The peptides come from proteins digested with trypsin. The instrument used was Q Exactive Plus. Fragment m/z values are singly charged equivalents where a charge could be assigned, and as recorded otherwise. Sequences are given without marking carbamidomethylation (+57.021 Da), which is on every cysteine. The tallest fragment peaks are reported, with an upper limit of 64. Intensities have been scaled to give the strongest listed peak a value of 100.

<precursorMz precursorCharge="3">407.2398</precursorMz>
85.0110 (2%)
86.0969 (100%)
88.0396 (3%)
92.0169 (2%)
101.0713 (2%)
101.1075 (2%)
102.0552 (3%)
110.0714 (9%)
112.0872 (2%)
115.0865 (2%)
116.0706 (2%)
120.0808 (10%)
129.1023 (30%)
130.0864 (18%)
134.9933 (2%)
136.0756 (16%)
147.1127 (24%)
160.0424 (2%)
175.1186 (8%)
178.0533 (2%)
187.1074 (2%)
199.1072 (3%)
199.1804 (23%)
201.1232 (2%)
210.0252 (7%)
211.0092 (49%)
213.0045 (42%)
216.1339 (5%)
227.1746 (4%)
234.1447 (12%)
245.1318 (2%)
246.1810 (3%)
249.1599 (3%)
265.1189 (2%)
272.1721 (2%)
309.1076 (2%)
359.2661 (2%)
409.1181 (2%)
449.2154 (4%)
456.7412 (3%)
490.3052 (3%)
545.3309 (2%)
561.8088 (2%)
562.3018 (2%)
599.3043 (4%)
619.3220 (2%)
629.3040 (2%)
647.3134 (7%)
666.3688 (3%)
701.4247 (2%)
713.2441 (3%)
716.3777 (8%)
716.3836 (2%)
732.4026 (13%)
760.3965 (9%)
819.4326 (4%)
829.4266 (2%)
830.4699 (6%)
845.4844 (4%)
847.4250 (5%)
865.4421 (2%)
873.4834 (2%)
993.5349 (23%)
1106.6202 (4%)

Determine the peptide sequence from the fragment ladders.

The precursor at m/z 407.2398 with charge 3+ has a neutral mass of 1218.698 Da.

The y series is read from the C-terminus and starts from water plus a proton (19.018):
y1 147.1127: +128.0949 = K
y2 234.1447: +87.0320 = S
y? 545.3309: +311.1862 = a gap (residues unknown)
y? 701.4247: +156.0938 = R
y? 830.4699: +129.0452 = E
y? 993.5349: +163.0650 = Y
y? 1106.6202: +113.0853 = L/I
What remains between the final y ion and the whole peptide (MH+)? 113.08 = L/I

Reading from the N-terminal end, the b series starts at a proton (1.007):
b2 227.1746: +226.1673 = tentatively L/I + L/I
b? 873.4834: +646.3088 = a gap (residues unknown)
From the last b ion up to MH+ less water: 328.21 = a gap (residues unknown)

From b 873.4834, y 545.3309 and the neutral mass: 198.10 = a gap that fits P + T (order open)
From b 873.4834, y 234.1447 and the neutral mass: 113.08 = L/I

Combined: LLYER{198.10}LSK. These steps give only the mass of each gap. L = Leu or Ile.

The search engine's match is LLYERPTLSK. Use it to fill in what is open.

- PT: calculated 198.100, observed 198.10
Total: 1218.697 Da calculated, 1218.698 Da from the precursor.

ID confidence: 0.99
Identified fragments: 86.0969: L/I immonium, 101.1075: K immonium, 102.0552: E immonium, 112.0872: R-17 immonium, 129.1023: y1-18, 130.0864: y1-17, 136.0756: Y immonium, 147.1127: y1, 199.1072: int(PT), 199.1804: a2, 201.1232: int(LS), 216.1339: y2-18, 227.1746: b2, 234.1447: y2, 449.2154: int(YER), 545.3309: y5, 562.3018: int(LYER), 701.4247: y6, 830.4699: y7, 845.4844: a7, 873.4834: b7, 993.5349: y8, 1106.6202: y9